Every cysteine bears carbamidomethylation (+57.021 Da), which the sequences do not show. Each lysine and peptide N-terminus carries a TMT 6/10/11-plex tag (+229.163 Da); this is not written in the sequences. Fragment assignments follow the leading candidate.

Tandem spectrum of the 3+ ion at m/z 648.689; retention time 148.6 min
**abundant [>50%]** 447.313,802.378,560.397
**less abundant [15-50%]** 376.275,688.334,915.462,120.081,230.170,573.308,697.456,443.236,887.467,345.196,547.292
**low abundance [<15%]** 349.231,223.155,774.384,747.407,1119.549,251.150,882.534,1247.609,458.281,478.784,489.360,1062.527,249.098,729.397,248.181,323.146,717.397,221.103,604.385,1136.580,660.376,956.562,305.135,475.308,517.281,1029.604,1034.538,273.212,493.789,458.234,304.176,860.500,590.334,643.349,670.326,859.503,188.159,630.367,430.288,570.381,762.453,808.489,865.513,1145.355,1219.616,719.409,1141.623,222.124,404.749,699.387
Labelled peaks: 376.275 y1, 447.313 y2, 560.397 y3, 697.456 y4, 349.231 y4^2, 882.534 y6, 1029.604 y7, 345.196 b1, 458.281 b2, 573.308 b3, 688.334 b4, 802.378 b5, 915.462 b6, 1062.527 b7, 1119.549 b8, 1247.609 b9, 808.489 y5-17, 404.749 y5-17^2, 865.513 y6-17, 670.326 b4-18, 430.288 a2, 774.384 a5, 887.467 a6, 1034.538 a7, 1219.616 a9, 223.155 int. HL-28, 251.150 int. HL, 323.146 int. GQH, 120.081 imm F, 230.170 tag ion
Peptide call: DLDDNLFGQHLAK [99%]
Molecular formula: C81[13C]8H140N20[15N]2O26
Matched intensity: 78%
Backbone bonds with an ion: 12 of 12
Protein: Torsin-1A (TOR1A, O14656)
Protein's organism: Homo sapiens
Neutral mass: 1943.045 Da
Order not shown by the fragments: none

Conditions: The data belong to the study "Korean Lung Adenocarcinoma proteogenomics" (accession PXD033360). Source species: Homo sapiens. Sample conditions: material: lung tissue; clinical group: never-smoker lung adenocarcinoma without EGFR or ALK alteration; extract: tryptic peptides, high-pH reversed-phase fraction, global proteome; fraction: 15. Digestion: trypsin. The peptide ions were fragmented by HCD; the mass spectrometer was Q Exactive.